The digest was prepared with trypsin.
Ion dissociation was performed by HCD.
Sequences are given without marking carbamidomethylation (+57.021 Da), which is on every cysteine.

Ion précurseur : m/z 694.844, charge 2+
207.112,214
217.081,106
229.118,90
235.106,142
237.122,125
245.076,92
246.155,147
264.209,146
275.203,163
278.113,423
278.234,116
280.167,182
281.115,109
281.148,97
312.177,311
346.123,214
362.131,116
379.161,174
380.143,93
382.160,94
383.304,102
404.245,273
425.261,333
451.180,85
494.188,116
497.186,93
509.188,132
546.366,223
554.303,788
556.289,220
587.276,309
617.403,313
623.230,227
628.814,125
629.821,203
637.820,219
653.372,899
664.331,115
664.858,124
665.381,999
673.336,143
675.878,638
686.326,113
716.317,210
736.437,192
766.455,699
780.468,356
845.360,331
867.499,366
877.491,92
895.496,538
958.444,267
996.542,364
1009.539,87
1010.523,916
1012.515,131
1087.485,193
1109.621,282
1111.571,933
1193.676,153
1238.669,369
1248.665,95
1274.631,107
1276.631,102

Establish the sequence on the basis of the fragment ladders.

Precursor (2+) at m/z 694.844: neutral mass 1387.673 Da.

From the C-terminus, the y series, with water plus one proton (19.018) as its origin:
y2 312.177: +293.159 = a gap that fits H + R (order open)
y3 425.261: +113.084 = L/I
y4 554.303: +129.042 = E
y5 653.372: +99.069 = V
y6 766.455: +113.083 = L/I
y7 895.496: +129.041 = E
y8 1010.523: +115.027 = D
y9 1111.571: +101.048 = T
y10 1274.631: +163.060 = Y
Mass difference, last y ion to MH+: 114.05 = perhaps N, or G + G

Stepping through the b ions from the N-terminus, beginning from a proton (1.007):
b2 278.113: +277.106 = a gap that fits N + Y (order open)
b3 379.161: +101.048 = T
b4 494.188: +115.027 = D
b5 623.230: +129.042 = E

These steps get as far as [114.05]YTDELVEL[293.159], leaving the gaps open. Read L as L or I.

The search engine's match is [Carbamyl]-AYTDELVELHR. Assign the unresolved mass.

Gap 114.05 -> [Carbamyl]-A (114.043)
Gap 293.159 -> HR (293.160)
Peptide mass: 1387.673 Da (calculated).

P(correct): 99%
Fragment ions:
- y2, 312.177
- y3, 425.261
- y4, 554.303
- y5, 653.372
- y6, 766.455
- y7, 895.496
- y8, 1010.523
- y9, 1111.571
- y9 2+, 556.289
- y10, 1274.631
- y10 2+, 637.820
- b2, 278.113
- b3, 379.161
- b4, 494.188
- b5, 623.230
- y7-H2O, 877.491
- y10-H2O 2+, 628.814
- precursor-NH3 2+, 686.326
- internal TD, 217.081
- internal VE, 229.118
- internal DE, 245.076
- internal TDE, 346.123
- internal YTD-H2O, 362.131
- internal YTD, 380.143
- internal YTDE, 509.188